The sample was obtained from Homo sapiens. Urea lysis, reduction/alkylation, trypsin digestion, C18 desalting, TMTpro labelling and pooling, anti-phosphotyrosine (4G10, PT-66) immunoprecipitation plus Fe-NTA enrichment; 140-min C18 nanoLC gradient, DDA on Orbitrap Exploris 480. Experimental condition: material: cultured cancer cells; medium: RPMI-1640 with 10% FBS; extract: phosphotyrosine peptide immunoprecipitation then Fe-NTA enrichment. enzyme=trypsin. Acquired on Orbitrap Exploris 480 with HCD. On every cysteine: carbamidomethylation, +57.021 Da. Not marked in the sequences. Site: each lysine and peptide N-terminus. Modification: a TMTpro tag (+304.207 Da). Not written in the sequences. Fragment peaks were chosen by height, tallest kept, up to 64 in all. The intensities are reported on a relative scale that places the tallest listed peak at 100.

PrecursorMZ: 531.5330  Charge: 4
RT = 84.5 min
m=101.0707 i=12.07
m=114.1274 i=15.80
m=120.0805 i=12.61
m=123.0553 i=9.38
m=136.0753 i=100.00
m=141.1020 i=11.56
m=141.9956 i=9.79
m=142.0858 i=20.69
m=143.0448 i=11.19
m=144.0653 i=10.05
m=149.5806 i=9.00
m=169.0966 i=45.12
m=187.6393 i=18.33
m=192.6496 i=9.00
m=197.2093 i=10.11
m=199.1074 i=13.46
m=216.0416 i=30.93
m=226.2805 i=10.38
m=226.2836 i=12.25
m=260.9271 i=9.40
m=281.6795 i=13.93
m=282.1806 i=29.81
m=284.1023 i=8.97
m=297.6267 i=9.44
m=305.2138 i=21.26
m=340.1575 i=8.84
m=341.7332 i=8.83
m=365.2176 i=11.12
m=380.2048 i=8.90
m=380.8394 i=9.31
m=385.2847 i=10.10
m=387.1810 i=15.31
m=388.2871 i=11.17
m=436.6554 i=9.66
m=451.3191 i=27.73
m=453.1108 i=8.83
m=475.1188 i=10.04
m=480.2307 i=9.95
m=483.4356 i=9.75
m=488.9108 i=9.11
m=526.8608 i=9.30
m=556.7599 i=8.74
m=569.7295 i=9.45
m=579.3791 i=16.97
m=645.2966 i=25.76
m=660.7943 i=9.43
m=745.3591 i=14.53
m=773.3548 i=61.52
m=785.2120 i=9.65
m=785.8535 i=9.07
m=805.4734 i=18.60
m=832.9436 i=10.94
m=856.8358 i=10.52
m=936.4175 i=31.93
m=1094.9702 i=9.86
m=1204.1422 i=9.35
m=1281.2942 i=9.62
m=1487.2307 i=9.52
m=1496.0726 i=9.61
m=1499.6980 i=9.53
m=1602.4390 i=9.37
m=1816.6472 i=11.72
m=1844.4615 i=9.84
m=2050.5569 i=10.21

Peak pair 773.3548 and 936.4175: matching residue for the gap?
It works out to 163.0627, which fits tyrosine (Y) (residue mass 163.0633).

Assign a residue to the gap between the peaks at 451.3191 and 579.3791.
Gap 128.0600: glutamine (Q), residue mass 128.0586.

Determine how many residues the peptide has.
A total of 12 residues.

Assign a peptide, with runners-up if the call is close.
- PY[Phospho]QYPALTPEQK - high

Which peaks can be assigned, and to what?
101.0707 = Q immonium, 136.0753 = Y immonium, 216.0416 = Y(ph) immonium, 281.6795 = y2-NH3++, 282.1806 = int. PAL, 305.2138 = cleaved tag, 451.3191 = y1+, 579.3791 = y2+, 645.2966 = b2+, 745.3591 = a3+, 773.3548 = b3+, 805.4734 = y4+, 936.4175 = b4+